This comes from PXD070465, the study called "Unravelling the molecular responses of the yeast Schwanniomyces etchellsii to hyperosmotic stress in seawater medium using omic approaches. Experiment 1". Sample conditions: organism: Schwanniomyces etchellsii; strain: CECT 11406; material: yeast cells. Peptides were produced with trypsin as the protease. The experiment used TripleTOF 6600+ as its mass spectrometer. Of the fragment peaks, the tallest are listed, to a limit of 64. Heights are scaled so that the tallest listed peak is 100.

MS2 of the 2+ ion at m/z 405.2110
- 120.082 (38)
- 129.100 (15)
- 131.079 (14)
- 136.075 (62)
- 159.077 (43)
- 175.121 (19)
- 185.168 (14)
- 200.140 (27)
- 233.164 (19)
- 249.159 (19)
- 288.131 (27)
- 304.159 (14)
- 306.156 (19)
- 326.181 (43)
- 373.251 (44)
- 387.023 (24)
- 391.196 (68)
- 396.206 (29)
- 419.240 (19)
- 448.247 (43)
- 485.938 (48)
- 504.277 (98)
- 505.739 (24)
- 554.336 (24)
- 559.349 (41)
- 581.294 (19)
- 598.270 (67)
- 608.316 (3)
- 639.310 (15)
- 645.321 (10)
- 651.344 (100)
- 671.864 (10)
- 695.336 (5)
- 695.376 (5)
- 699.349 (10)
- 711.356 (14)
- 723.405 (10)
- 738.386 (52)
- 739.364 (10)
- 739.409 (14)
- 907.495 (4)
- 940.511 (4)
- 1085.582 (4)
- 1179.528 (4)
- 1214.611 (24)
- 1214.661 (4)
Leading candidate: ASFLSER 0.99
PTMs: none; Matched intensity: 45%; Bonds covered: 6 of 6; Neutral mass: 808.407 Da; Residues the ladder does not order: none
Annotated peaks: 175.121 [y1+]; 304.159 [y2+]; 391.196 [y3+]; 504.277 [y4+]; 651.344 [y5+]; 326.181 [y5++]; 738.386 [y6+]; 159.077 [b2+]; 288.131 [b3-H2O+]; 131.079 [a2+]; 396.206 [parent-H2O++]; 120.082 [immonium F]